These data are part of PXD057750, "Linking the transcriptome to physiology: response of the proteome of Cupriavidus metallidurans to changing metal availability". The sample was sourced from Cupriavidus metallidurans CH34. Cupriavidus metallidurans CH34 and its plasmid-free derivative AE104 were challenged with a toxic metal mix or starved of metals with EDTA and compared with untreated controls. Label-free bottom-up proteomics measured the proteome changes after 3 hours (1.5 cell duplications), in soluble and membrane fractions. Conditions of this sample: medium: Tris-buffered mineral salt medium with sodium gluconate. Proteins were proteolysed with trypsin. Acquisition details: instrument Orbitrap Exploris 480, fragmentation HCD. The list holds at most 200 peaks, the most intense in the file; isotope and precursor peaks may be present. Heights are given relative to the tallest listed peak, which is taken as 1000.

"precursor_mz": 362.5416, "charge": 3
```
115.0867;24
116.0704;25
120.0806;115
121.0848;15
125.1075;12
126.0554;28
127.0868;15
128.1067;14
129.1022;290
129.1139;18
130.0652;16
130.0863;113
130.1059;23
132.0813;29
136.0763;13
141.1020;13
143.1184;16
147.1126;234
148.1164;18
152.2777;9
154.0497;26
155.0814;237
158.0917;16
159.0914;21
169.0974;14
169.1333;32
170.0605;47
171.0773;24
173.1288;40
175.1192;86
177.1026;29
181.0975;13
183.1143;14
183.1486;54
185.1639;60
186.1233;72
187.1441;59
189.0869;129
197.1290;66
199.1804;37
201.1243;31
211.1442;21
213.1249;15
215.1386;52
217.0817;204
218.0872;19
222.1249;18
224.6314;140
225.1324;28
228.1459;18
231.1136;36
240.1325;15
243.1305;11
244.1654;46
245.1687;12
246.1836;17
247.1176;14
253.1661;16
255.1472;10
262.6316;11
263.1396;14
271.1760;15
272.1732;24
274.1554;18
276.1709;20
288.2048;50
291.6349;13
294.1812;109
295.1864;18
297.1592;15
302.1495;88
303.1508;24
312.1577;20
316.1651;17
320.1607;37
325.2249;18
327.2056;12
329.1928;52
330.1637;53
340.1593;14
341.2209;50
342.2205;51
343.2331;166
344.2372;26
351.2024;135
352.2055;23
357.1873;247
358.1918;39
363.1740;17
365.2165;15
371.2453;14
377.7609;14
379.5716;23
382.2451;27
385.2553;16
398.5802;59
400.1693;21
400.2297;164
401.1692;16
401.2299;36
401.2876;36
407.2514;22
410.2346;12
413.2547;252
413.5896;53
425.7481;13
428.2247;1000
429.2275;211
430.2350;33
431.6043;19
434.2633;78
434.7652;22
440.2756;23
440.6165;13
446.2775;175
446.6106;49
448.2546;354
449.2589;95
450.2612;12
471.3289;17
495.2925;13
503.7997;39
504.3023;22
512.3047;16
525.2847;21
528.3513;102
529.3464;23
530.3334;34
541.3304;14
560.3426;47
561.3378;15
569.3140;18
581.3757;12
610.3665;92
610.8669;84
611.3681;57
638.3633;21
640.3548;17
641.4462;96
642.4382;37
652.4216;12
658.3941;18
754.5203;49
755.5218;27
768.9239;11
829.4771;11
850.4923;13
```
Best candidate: RAEAPLPGFK
How sure: confident, 99%
Elemental formula: C50H80N14O13
Calculated monoisotopic mass: 1084.6029 Da
Precursor error: +0.0 ppm
Residues the ladder does not order: R1-A2
What each peak is: 120.0806 [imm. F], 121.0848 [imm. F M+1], 129.1022 [y1-H2O], 129.1139 [a1], 130.0863 [y1-NH3], 147.1126 [y1], 148.1164 [y1 M+1], 224.6314 [y4 2+], 225.1324 [y4 2+ M+1], 228.1459 [b2], 263.1396 [b5 2+], 276.1709 [y2-H2O], 294.1812 [y2], 295.1864 [y2 M+1], 302.1495 [int PGF], 303.1508 [int PGF M+1], 329.1928 [a3], 340.1593 [b3-NH3], 351.2024 [y3], 352.2055 [y3 M+1], 357.1873 [b3], 358.1918 [b3 M+1], 365.2165 [y7 2+], 400.2297 [a4], 401.2299 [a4 M+1], 428.2247 [b4], 429.2275 [b4 M+1], 430.2350 [b4 M+2], 448.2546 [y4], 449.2589 [y4 M+1], 450.2612 [y4 M+2], 561.3378 [y5], 610.3665 [a6], 611.3681 [a6 M+1], 638.3633 [b6], 658.3941 [y6]
Apparently also in the isolation window: LSELLGKPVK [z=3] - 201.1243 [b2], 330.1637 [b3], 343.2331 [y3], 471.3289 [y4], 528.3513 [y5], 754.5203 [y7]